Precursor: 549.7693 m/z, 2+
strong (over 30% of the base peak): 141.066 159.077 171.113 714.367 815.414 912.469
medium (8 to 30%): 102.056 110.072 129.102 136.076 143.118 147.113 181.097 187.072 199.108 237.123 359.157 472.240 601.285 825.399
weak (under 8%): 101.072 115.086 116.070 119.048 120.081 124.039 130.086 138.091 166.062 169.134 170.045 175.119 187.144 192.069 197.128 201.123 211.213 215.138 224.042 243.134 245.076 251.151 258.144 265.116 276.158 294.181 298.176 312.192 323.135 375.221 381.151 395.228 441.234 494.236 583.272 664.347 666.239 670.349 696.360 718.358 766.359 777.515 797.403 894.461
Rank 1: GEPTLELN[Ammonia-loss]DK (0.75)
Precursor neutral mass: 1097.524 Da
Peak identities:
mz,ion
102.056,imm. E
129.102,y1-H2O
130.086,y1-NH3
147.113,y1
159.077,a2
171.113,int(PT-CO)
181.097,int(PT-H2O)
187.072,b2
187.144,int(TL-CO)
197.128,int(TL-H2O)
199.108,int(PT)
215.138,int(TL)
243.134,int(LE)
294.181,int(PTL-H2O)
312.192,int(PTL)
359.157,y3
441.234,int(EPTL)
472.240,y4
583.272,y5-H2O
601.285,y5
696.360,y6-H2O
714.367,y6
797.403,y7-H2O
815.414,y7
894.461,y8-H2O
912.469,y8

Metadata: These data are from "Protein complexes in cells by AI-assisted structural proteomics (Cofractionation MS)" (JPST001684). Species of origin: Bacillus subtilis subsp. subtilis str. 168. Sample conditions: strain: 168. The digesting enzyme was trypsin. The instrument in this experiment was Q Exactive.